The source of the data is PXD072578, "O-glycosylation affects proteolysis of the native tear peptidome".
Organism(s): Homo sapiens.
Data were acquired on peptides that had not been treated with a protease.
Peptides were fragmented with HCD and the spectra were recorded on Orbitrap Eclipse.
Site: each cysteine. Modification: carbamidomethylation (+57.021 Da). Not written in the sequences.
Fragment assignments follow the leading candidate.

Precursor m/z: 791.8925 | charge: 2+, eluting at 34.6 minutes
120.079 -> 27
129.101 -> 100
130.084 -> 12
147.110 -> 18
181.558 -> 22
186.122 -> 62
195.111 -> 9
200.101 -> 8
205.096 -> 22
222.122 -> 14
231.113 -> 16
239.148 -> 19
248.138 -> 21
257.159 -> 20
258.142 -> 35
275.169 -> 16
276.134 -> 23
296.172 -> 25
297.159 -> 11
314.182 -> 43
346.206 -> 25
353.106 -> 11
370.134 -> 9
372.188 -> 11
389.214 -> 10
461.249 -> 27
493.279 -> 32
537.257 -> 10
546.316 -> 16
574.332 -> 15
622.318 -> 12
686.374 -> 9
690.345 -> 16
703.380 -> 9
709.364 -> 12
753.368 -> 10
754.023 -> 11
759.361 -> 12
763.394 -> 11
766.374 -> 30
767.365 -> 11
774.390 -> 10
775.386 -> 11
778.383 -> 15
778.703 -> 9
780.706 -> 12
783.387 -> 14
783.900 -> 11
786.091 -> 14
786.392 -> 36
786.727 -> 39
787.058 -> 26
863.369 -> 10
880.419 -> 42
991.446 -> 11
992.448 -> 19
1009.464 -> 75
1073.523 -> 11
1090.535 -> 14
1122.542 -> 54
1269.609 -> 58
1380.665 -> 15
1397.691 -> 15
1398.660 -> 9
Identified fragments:
129.101 → y(1)-H2O
1009.464 → y(9)
186.122 → b(2)
1269.609 → y(11)
1122.542 → y(10)
314.182 → b(3)
880.419 → y(8)
258.142 → y(2)-NH3
493.279 → y(4)
766.374 → y(7)
120.079 → imm. F
461.249 → b(4)
346.206 → y(3)
296.172 → b(3)-H2O
276.134 → QF internal
248.138 → QF-CO internal
257.159 → y(2)-H2O
992.448 → y(9)-NH3
147.110 → y(1)
690.345 → y(12)-H2O++
275.169 → y(2)
574.332 → b(5)
1397.691 → y(12)
1380.665 → y(12)-NH3
783.387 → p-NH3++
1090.535 → b(10)
709.364 → y(6)
130.084 → y(1)-NH3
622.318 → y(5)
763.394 → y(13)++
297.159 → b(3)-NH3
991.446 → y(9)-H2O
537.257 → b(10)-NH3++
703.380 → b(6)
200.101 → AQ internal
Peptide: GKQFIENGSEFAQK - very high, 99%
Modified residues: none
Mass error: -5.2 ppm
Share of listed intensity explained: 69%
Bonds covered: 13 of 13
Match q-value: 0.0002
Protein match: Extracellular glycoprotein lacritin (LACRT, Q9GZZ8)
Residues whose order the peaks leave open: none